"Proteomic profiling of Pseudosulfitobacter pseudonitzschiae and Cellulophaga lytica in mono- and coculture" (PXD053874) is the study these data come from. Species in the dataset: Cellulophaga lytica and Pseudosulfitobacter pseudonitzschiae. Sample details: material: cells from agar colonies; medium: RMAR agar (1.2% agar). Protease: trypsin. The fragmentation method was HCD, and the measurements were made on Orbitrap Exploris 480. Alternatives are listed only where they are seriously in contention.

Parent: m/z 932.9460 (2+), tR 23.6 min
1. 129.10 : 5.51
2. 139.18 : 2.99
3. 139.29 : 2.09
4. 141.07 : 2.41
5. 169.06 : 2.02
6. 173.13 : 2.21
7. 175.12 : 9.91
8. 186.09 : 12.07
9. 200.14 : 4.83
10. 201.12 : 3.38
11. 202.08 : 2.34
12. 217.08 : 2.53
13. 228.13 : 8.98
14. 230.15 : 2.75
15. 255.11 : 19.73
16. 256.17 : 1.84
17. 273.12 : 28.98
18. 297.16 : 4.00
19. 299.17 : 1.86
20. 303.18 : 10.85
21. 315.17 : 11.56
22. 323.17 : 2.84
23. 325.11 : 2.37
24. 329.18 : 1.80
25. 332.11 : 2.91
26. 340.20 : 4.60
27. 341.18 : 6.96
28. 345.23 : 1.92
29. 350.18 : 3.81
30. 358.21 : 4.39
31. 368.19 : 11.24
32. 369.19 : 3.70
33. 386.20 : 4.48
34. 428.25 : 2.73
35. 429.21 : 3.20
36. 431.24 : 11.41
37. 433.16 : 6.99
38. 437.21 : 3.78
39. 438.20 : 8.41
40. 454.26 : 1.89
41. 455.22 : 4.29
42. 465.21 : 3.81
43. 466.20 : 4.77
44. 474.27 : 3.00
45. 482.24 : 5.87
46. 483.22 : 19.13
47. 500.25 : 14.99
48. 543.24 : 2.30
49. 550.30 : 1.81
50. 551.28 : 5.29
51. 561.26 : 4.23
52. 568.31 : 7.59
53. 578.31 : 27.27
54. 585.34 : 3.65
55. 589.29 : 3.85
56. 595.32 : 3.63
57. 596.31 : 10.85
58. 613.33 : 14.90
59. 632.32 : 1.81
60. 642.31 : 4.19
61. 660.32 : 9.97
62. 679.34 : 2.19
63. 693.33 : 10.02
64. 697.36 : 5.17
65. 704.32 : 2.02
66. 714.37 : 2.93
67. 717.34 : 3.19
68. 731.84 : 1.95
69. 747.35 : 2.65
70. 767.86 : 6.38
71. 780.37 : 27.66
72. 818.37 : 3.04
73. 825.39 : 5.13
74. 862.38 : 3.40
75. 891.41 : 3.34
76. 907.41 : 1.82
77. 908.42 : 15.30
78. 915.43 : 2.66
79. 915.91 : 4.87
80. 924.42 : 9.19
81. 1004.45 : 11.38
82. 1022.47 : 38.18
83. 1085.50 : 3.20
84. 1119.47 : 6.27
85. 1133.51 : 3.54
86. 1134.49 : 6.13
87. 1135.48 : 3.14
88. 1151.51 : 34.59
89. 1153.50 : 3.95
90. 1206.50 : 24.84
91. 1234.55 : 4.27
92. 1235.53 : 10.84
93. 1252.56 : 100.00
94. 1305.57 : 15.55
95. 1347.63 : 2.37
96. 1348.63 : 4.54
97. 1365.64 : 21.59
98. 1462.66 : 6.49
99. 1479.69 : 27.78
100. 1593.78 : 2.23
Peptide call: ANSLNITENQSDFQQR [99%]
Mods: none
Formula: C76H121N25O30
Calculated mass: 1863.8711 Da
Share of listed intensity explained: 70%
Bonds covered: 14 of 15
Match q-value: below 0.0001
Observed mass: 1863.877 Da
Residues the ladder does not order: A1-N2
Assignments:
1252.56 y10
1022.47 y8
1151.51 y9
273.12 b3
1479.69 y12
780.37 y6
578.31 y4
1365.64 y11
255.11 b3-H2O
483.22 b5-NH3
908.42 y7
500.25 b5
613.33 b6
186.09 b2
315.17 int. NSL
431.24 y3
368.19 b4-H2O
303.18 y2
596.31 b6-NH3
1235.53 y10-NH3
693.33 y5
175.12 y1
228.13 int. LN
1462.66 y12-NH3
1134.49 y9-NH3
482.24 b5-H2O
697.36 b7-NH3
200.14 int. LN-CO
386.20 b4
358.21 a4
1234.55 y10-H2O
297.16 int. NSL-H2O
585.34 a6
595.32 b6-H2O
1133.51 y9-H2O
201.12 int. SL
429.21 int. NSLN
714.37 b7
428.25 int. SLNI
1347.63 y11-H2O
202.08 int. NS
173.13 int. SL-CO
169.06 b2-NH3
731.84 y12-NH3^2
329.18 int. NIT